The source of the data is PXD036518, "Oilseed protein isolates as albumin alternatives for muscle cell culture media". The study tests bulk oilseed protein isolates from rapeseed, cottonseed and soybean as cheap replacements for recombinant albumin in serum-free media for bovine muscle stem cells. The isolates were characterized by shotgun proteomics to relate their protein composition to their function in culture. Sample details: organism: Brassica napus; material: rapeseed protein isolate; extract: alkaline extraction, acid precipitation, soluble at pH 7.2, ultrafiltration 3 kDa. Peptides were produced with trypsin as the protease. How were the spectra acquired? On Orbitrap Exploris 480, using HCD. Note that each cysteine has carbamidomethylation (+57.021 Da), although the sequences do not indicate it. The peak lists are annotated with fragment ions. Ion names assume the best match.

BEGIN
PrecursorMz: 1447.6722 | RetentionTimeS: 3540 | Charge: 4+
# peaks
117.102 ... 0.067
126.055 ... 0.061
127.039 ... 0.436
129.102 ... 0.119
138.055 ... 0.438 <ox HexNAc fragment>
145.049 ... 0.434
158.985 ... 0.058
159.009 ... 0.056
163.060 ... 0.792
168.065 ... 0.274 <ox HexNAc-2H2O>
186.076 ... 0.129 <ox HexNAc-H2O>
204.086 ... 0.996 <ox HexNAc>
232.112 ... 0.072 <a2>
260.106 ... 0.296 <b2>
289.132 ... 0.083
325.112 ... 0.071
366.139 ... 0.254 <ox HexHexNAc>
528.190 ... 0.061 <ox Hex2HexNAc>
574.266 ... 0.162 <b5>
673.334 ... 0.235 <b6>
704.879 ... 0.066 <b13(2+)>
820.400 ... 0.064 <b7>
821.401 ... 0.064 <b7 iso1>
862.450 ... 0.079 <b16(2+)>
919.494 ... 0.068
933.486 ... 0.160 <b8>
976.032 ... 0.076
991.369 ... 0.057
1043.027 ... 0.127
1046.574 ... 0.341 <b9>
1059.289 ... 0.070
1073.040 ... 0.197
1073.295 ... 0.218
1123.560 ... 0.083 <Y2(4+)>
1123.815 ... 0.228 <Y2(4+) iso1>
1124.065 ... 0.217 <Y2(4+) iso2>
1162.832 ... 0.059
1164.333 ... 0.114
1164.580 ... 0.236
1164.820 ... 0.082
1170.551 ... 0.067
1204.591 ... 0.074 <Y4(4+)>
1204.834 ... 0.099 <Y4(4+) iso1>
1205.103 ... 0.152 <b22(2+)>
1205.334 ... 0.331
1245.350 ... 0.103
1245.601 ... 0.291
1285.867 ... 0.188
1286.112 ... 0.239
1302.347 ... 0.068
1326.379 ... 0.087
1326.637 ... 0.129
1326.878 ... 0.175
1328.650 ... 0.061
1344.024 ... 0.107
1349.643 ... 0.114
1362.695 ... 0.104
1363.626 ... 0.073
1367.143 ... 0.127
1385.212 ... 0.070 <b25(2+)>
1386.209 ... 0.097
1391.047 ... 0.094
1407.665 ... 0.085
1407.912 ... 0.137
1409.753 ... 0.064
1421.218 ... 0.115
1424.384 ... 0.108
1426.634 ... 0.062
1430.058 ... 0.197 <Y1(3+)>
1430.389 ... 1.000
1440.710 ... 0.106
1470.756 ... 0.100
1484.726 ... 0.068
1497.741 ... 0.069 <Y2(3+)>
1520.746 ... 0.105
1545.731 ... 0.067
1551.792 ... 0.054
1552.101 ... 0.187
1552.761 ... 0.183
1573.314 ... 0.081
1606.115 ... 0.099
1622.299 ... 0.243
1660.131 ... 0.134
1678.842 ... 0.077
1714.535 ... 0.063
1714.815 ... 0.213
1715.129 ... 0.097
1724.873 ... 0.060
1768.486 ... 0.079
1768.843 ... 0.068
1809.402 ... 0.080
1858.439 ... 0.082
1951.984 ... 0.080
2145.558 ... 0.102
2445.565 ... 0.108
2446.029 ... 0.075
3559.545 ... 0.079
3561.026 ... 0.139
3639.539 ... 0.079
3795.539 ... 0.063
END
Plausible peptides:
- VCKGEVFILPAGHPFAILSQDENFVAVGFGIHASN[Glycan:HexNAc2Hex8]STR | 90%
PTMs: an N-glycan of composition HexNAc2Hex8 on N35; Molecular formula: C249H388N52O103S; Matched intensity: 32%; Cleavages seen: 10 of 37; Measured neutral mass: 5786.660 Da; Residues whose order the peaks leave open: V1-C2, K3-E5, P10-H13, P14-A16, I17-E22, N23-V25, A26-R38